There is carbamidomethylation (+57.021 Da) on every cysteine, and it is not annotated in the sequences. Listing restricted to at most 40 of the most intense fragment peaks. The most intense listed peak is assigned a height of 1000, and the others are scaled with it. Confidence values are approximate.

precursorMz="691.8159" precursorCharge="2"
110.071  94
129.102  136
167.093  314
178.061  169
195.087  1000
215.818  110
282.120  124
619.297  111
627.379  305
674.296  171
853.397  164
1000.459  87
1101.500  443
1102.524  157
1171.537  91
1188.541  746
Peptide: GHSTFYAYHGSR (confidence 0.90)
Explained intensity: 73%; Cleavages seen: 5 of 11
Fragment matches:
110.071,immonium H
167.093,a2
195.087,b2
282.120,b3
619.297,y5
853.397,y7
1000.459,y8
1101.500,y9
1188.541,y10

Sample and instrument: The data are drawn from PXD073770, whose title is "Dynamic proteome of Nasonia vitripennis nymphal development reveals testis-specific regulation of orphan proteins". The biological material was derived from Nasonia vitripennis. The proteins underwent trypsin digestion. Acquisition instrument: Q Exactive HF.